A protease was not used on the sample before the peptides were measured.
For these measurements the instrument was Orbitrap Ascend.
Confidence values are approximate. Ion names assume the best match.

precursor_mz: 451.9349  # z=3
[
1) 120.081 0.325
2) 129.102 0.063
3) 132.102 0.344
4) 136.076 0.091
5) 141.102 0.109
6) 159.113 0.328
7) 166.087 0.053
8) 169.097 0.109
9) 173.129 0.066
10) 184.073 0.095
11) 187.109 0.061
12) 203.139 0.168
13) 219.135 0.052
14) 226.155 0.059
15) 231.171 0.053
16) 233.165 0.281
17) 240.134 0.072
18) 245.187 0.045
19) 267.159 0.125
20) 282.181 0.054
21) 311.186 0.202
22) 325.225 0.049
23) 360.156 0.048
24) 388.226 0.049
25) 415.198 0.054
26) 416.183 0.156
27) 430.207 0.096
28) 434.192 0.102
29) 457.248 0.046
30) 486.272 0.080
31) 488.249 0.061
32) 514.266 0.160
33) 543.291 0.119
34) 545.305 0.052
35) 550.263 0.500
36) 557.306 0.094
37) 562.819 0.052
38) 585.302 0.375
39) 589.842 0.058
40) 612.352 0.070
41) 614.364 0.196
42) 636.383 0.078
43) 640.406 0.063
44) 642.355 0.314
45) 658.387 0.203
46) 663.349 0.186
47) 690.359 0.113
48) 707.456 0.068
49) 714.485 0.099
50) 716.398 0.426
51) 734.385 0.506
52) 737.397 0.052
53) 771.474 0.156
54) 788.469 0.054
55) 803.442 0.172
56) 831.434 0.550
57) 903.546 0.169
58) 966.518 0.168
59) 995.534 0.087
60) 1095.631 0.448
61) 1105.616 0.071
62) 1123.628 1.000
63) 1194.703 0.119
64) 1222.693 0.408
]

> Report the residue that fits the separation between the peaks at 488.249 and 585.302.
With a residue mass of 97.053, proline (P) matches the gap of 97.053.

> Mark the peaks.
{"132.102": "y1 +L", "231.171": "y2 +V", "226.155": "b2 +KP", "488.249": "b4 +FD", "585.302": "b5 +P", "457.248": "b8(2+) +ART", "1123.628": "b10 +PL", "1222.693": "b11 +V", "1105.616": "b10-H2O", "557.306": "a5", "1095.631": "a10", "1194.703": "a11", "360.156": "int. PFD", "636.383": "int. PARTPL", "120.081": "imm F"}

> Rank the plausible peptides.
- KPFDPARTPLVL (prob. 0.99)

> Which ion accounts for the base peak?
m/z 1123.628, ion b10, the first 10 residues (KPFDPARTPL), charge 1+.

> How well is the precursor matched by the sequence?
Compared with the calculated m/z (451.9345), the error amounts to +0.9 ppm.